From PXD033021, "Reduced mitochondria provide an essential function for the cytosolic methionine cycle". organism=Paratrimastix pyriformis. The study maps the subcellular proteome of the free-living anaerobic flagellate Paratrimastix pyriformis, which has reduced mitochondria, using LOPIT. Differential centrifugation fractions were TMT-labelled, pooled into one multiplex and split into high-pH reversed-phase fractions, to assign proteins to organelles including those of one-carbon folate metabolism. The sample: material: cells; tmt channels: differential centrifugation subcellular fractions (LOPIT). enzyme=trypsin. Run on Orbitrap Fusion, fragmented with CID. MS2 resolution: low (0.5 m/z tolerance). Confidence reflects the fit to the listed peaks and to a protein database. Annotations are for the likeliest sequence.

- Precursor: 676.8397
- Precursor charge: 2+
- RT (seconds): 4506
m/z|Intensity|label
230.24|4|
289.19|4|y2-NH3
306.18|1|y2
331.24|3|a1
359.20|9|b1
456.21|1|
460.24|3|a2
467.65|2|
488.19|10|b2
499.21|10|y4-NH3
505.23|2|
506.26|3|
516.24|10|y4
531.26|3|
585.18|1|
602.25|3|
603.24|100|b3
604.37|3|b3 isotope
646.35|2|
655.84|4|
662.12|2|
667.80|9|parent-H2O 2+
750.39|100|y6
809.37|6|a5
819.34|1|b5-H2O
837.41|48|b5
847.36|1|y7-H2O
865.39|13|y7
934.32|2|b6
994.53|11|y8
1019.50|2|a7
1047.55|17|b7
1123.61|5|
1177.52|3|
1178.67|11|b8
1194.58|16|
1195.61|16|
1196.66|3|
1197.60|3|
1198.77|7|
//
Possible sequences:
#1 [+229.1629]-EEDAYPIMR - confident
Modifications: a TMT 6/10/11-plex tag on the N-terminus
Chemical formula: C56[13C]4H94N13[15N]O19S
Calculated mass: 1351.6645 Da
Protein's organism: Paratrimastix pyriformis
Precursor neutral mass: 1351.665 Da
Residues the ladder does not order: A4-Y5